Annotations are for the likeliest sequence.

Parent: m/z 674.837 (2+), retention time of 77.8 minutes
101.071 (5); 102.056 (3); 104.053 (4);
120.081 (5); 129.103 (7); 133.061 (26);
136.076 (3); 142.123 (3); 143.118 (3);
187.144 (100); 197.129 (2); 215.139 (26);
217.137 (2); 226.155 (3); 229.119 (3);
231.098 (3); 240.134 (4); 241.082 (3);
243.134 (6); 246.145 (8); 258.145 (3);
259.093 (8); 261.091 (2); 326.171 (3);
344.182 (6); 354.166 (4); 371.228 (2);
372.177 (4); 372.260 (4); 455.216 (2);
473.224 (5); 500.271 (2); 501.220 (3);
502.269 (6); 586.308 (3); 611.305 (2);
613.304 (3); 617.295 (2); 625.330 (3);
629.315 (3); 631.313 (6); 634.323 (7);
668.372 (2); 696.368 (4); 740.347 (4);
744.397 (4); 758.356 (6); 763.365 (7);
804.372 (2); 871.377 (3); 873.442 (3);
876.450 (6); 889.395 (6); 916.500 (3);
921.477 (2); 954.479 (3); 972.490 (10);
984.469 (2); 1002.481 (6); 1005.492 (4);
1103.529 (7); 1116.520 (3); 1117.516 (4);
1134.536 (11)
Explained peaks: 133.061 [y1 +N] | 246.145 [y2 +L] | 634.323 [y5 +KEM] | 763.365 [y6 +E] | 876.450 [y7 +L] | 1005.492 [y8 +E] | 1134.536 [y9 +E] | 215.139 [b2 +TI] | 344.182 [b3 +E] | 473.224 [b4 +E] | 586.308 [b5 +L] | 972.490 [b8 +EKE] | 1103.529 [b9 +M] | 229.119 [y2-NH3] | 617.295 [y5-NH3] | 1116.520 [y9-H2O] | 1117.516 [y9-NH3] | 197.129 [b2-H2O] | 326.171 [b3-H2O] | 455.216 [b4-H2O] | 954.479 [b8-H2O] | 187.144 [a2] | 231.098 [int. EE-CO] | 240.134 [int. EK-H2O] | 241.082 [int. EE-H2O] | 243.134 [int. IE] | 258.145 [int. EK] | 259.093 [int. EE] | 261.091 [int. EM] | 354.166 [int. IEE-H2O] | 371.228 [int. LEK] | 372.177 [int. IEE] | 500.271 [int. ELEK] | 501.220 [int. EELE] | 502.269 [int. KEML] | 102.056 [imm E] | 104.053 [imm M]
Peptide: TIEELEKEMLN
Probability: 0.99
Elemental formula: C57H97N13O22S | Share of listed intensity explained: 75% | Bonds covered: 8 of 10 | Precursor neutral mass: 1347.659 Da | Residues whose order the peaks leave open: T1-I2, K7-E8

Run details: The sample derives from Homo sapiens. The sample: material: bladder tissue; method: LC-MS/MS, Q Exactive HF. Ion dissociation was performed by HCD.